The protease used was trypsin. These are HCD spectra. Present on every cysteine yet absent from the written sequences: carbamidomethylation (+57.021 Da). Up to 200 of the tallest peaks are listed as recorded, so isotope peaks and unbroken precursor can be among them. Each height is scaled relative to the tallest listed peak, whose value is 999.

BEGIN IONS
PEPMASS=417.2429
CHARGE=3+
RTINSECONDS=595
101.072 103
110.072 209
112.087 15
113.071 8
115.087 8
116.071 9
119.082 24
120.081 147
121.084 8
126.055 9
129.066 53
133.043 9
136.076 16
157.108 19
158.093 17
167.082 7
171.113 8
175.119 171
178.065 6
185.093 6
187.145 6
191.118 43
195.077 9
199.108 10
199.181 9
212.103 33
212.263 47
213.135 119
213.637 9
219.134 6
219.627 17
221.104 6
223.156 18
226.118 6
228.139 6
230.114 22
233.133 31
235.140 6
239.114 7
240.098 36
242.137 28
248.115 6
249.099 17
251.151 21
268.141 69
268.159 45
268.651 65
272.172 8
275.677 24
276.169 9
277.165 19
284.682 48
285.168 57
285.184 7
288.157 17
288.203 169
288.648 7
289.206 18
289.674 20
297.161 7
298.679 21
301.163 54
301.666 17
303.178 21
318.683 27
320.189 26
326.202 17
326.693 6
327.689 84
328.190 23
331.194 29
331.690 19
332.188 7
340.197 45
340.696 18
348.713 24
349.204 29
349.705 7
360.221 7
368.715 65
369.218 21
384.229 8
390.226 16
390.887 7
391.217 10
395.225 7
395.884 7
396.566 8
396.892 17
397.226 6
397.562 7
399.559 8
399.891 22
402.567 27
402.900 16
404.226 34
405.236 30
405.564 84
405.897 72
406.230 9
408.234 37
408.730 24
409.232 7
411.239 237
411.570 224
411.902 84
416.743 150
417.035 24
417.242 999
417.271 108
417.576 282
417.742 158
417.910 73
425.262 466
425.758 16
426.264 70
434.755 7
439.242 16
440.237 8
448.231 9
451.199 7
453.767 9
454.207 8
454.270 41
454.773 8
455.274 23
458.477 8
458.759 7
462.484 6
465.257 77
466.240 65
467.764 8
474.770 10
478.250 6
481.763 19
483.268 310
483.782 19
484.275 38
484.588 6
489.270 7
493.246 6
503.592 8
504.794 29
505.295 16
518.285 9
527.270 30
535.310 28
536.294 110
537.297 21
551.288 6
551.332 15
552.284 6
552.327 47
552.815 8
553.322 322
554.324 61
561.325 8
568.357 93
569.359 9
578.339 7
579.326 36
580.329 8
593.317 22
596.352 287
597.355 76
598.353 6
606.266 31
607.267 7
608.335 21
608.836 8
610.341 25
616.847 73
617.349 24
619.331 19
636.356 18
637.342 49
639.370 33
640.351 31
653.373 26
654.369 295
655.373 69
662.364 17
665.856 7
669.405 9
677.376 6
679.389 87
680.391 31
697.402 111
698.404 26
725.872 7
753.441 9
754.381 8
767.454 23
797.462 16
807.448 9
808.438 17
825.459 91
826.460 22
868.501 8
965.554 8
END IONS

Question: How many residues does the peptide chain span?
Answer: Residues: 10.

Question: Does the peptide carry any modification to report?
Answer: No, none to report.

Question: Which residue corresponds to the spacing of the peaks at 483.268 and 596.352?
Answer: The gap is 113.084, which matches leucine or isoleucine (L/I), residue mass 113.084.

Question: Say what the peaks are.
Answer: 175.119 y1 +R, 288.203 y2 +L, 425.262 y3 +H, 213.135 y3(2+), 553.322 y4 +Q, 277.165 y4(2+), 654.369 y5 +T, 327.689 y5(2+), 767.454 y6 +L, 384.229 y6(2+), 868.501 y7 +T, 434.755 y7(2+), 965.554 y8 +P, 285.168 b2 +QR, 483.268 b4 +PT, 242.137 b4(2+), 596.352 b5 +L, 298.679 b5(2+), 697.402 b6 +T, 349.204 b6(2+), 825.459 b7 +Q, 481.763 b8(2+) +H, 157.108 y1-H2O, 158.093 y1-NH3, 408.234 y3-NH3, 535.310 y4-H2O, 536.294 y4-NH3, 268.651 y4-NH3(2+), 636.356 y5-H2O, 637.342 y5-NH3, 318.683 y5-H2O(2+), 474.770 y8-NH3(2+), 552.327 y9-H2O(2+), 552.815 y9-NH3(2+), 268.141 b2-NH3, 465.257 b4-H2O, 466.240 b4-NH3, 233.133 b4-H2O(2+), 578.339 b5-H2O, 579.326 b5-NH3, 289.674 b5-H2O(2+), 679.389 b6-H2O, 340.197 b6-H2O(2+), 807.448 b7-H2O, 808.438 b7-NH3, 404.226 b7-H2O(2+), 101.072 a1, 455.274 a4, 568.357 a5, 669.405 a6, 797.462 a7, 411.239 prec-H2O(3+), 417.242 prec(3+), 171.113 internal PT-CO, 199.108 internal PT, 212.103 internal TQ-H2O, 223.156 internal HL-CO, 230.114 internal TQ, 251.151 internal HL, 110.072 Imm-H, 112.087 Imm-R-NH3, 213.637 y3(2+) 13C, 289.206 y2 13C, 328.190 y5(2+) 13C, 340.696 b6-H2O(2+) 13C, 349.705 b6(2+) 13C, 411.570 prec-H2O(3+) 13C, 411.902 prec-H2O(3+) 13C2, 417.576 prec(3+) 13C, 417.910 prec(3+) 13C2, 426.264 y3 13C, 484.275 b4 13C, 537.297 y4-NH3 13C, 554.324 y4 13C, 569.359 a5 13C, 580.329 b5-NH3 13C, 597.355 b5 13C, 598.353 b5 13C2, 655.373 y5 13C, 680.391 b6-H2O 13C, 698.404 b6 13C, 826.460 b7 13C

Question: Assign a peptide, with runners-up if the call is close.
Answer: QRPTLTQHLR
Confidence: secure

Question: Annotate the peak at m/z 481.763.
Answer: The ion b8(2+) gives the peak at m/z 481.763; it corresponds to the first 8 residues (QRPTLTQH), charge 2+.

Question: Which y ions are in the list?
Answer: y1, y2, y3, y4, y5, y6, y7 and y8.